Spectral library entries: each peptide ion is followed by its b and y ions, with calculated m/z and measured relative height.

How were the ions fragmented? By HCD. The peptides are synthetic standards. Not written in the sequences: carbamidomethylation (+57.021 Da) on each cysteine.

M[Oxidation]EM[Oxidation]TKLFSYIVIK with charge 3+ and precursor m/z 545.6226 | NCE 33
147.113 -- 0.71 [y1+]
260.197 -- 0.61 [y2+]
277.085 -- 0.15 [b2+]
318.210 -- 0.05 [y5++]
359.265 -- 0.39 [y3+]
424.121 -- 0.09 [b3+]
435.260 -- 0.04 [y7++]
472.349 -- 0.36 [y4+]
500.728 -- 0.06 [b8++]
525.168 -- 0.14 [b4+]
555.850 -- 0.05 [y9++]
606.374 -- 0.13 [y10++]
635.413 -- 0.42 [y5+]
653.263 -- 0.13 [b5+]
679.891 -- 0.23 [y11++]
722.445 -- 1.00 [y6+]
744.413 -- 0.12 [y12++]
766.347 -- 0.15 [b6+]
869.513 -- 0.64 [y7+]
913.416 -- 0.04 [b7+]
982.597 -- 0.18 [y8+]
1163.511 -- 0.10 [b9+]
1276.595 -- 0.04 [b10+]

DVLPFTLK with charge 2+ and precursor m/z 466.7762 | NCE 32
147.113 -- 0.07 [y1+]
215.103 -- 0.57 [b2+]
260.197 -- 0.07 [y2+]
303.186 -- 0.16 [y5++]
359.729 -- 0.03 [y6++]
361.245 -- 0.24 [y3+]
508.313 -- 0.13 [y4+]
605.366 -- 1.00 [y5+]
718.450 -- 0.46 [y6+]

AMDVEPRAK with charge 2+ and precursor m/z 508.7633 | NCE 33
147.113 -- 0.26 [y1+]
203.085 -- 0.18 [b2+]
218.150 -- 0.42 [y2+]
318.112 -- 0.35 [b3+]
350.211 -- 0.03 [y6++]
374.251 -- 0.02 [y3+]
407.725 -- 0.12 [y7++]
417.180 -- 0.14 [b4+]
471.304 -- 0.89 [y4+]
473.245 -- 0.12 [y8++]
546.223 -- 0.27 [b5+]
600.346 -- 0.35 [y5+]
643.276 -- 0.03 [b6+]
699.415 -- 0.42 [y6+]
799.377 -- 0.40 [b7+]
814.442 -- 1.00 [y7+]
870.414 -- 0.14 [b8+]
945.482 -- 0.05 [y8+]

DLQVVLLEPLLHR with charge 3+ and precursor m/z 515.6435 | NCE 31
175.119 -- 0.14 [y1+]
229.118 -- 0.27 [b2+]
312.178 -- 0.11 [y2+]
318.203 -- 0.43 [y5++]
357.177 -- 0.27 [b3+]
382.724 -- 0.02 [y6++]
425.262 -- 0.17 [y3+]
439.266 -- 0.10 [y7++]
456.245 -- 0.14 [b4+]
495.808 -- 0.17 [y8++]
538.346 -- 0.06 [y4+]
545.343 -- 0.16 [y9++]
555.314 -- 0.06 [b5+]
594.877 -- 0.07 [y10++]
635.399 -- 1.00 [y5+]
658.906 -- 0.04 [y11++]
668.398 -- 0.05 [b6+]
764.441 -- 0.42 [y6+]
877.525 -- 0.35 [y7+]
990.609 -- 0.23 [y8+]
1089.678 -- 0.11 [y9+]

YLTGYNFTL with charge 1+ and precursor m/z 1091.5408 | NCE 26
233.150 -- 0.10 [y2+]
277.155 -- 0.15 [b2+]
378.202 -- 0.12 [b3+]
380.218 -- 0.09 [y3+]
435.224 -- 0.23 [b4+]
494.261 -- 0.17 [y4+]
598.287 -- 0.46 [b5+]
657.324 -- 0.10 [y5+]
712.330 -- 0.54 [b6+]
714.346 -- 0.11 [y6+]
815.393 -- 0.60 [y7+]
859.398 -- 1.00 [b7+]
928.477 -- 0.06 [y8+]
960.446 -- 0.46 [b8+]

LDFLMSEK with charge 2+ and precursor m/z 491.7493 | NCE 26
147.113 -- 0.03 [y1+]
229.118 -- 0.46 [b2+]
276.155 -- 0.02 [y2+]
363.187 -- 0.14 [y3+]
376.187 -- 0.14 [b3+]
377.694 -- 0.09 [y6++]
489.271 -- 0.03 [b4+]
494.228 -- 0.33 [y4+]
607.312 -- 0.27 [y5+]
620.311 -- 0.01 [b5+]
754.380 -- 1.00 [y6+]
869.407 -- 0.61 [y7+]

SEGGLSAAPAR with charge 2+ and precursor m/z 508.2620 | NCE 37
175.119 -- 0.15 [y1+]
217.082 -- 0.33 [b2+]
274.103 -- 0.07 [b3+]
331.125 -- 0.10 [b4+]
343.209 -- 0.22 [y3+]
414.246 -- 0.26 [y4+]
444.209 -- 0.02 [b5+]
485.283 -- 0.37 [y5+]
572.315 -- 1.00 [y6+]
685.399 -- 0.15 [y7+]
742.421 -- 0.16 [y8+]
799.442 -- 0.81 [y9+]